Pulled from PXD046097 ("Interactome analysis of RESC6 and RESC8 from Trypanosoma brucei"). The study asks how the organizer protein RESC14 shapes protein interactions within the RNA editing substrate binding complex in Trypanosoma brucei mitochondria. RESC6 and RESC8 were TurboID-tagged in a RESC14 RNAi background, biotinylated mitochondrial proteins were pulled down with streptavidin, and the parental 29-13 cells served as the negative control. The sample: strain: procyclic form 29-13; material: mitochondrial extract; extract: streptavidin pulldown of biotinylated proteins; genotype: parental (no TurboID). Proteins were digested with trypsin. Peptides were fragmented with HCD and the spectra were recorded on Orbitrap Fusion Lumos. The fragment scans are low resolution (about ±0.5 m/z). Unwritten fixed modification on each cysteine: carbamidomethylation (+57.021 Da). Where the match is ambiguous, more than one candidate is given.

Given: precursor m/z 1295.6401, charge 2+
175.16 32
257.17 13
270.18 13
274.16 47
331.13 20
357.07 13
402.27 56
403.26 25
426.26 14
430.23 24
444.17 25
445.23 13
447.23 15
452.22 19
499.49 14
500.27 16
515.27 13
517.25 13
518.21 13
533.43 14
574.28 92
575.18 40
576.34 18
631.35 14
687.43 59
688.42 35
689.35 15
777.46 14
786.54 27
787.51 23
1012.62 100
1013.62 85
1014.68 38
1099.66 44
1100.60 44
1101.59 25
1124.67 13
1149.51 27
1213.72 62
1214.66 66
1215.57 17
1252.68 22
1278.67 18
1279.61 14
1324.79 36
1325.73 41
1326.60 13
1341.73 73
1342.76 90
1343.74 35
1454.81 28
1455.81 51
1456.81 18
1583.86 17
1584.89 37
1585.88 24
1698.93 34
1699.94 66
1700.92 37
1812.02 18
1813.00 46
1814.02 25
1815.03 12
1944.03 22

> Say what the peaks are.
y9 (1012.62), y5 (574.28), y12 (1341.73), y11 (1213.72), y6 (687.43), y3 (402.27), b2 or y2 (274.16), y10 (1099.66), y5 isotope (575.18), y15 (1698.93), y1 (175.16), y13 (1454.81), y7 (786.54), b4-H2O (444.17), y16 (1812.02), y14 (1583.86), y4-NH3 (500.27), a5 (533.43), b6-NH3 (631.35), y4 (517.25), y2-NH3 or b2-NH3 (257.17), b3-H2O (357.07)

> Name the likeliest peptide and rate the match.
LCTSVSMLDEIQNSPEVLGDQVR (confidence 0.99)

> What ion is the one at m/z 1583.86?
The signal at m/z 1583.86 corresponds to y14, namely the last 14 residues (EIQNSPEVLGDQVR), charge 1+.